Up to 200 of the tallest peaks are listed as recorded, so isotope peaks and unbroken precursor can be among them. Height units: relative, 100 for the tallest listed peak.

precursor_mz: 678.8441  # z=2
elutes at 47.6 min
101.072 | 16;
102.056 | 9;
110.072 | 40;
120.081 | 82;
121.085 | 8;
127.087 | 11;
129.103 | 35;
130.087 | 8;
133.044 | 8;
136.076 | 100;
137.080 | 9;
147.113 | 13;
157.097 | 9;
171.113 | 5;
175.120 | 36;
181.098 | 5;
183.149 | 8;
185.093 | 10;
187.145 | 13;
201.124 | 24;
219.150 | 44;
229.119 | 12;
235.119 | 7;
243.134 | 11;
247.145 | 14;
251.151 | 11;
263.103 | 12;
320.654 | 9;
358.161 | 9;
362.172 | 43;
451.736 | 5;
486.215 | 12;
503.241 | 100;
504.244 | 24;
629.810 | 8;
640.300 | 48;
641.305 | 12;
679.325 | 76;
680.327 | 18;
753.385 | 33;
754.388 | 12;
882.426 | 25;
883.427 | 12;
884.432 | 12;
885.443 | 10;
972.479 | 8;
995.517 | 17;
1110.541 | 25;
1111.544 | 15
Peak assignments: 503.241 y4, 120.081 immonium F, 640.300 y5, 219.150 a2, 362.172 b3, 110.072 immonium H, 175.120 y1, 753.385 y6, 882.426 y7, 1110.541 y9, 504.244 y4 M+1, 201.124 int DL-CO, 995.517 y8, 1111.544 y9 M+1, 247.145 b2, 486.215 y4-NH3, 884.432 y7 M+2, 263.103 int FD, 754.388 y6 M+1, 641.305 y5 M+1, 883.427 y7 M+1, 229.119 int DL, 243.134 int LE, 251.151 int LH, 885.443 y7 M+3, 358.161 int DLE, 102.056 immonium E, 320.654 y5²⁺, 121.085 immonium F M+1, 133.044 immonium C(cam), 235.119 int HP
Sequence: VFDLELHPAC(cam)R, 99%
PTMs: carbamidomethylation on C10
Calculated mass: 1355.6656 Da
Error: +5.9 ppm
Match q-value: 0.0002
Protein: Procollagen C-endopeptidase enhancer (PCOLCE, F6WZ69)
Taxon: Equus caballus
Order taken from the database: V1-F2, P8-C10

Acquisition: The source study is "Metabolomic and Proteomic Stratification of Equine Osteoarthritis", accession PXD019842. Source species: Equus caballus. Sample conditions: material: synovial fluid; extract: ProteoMiner depleted. Peptides were produced with trypsin as the protease. Spectra from Q Exactive.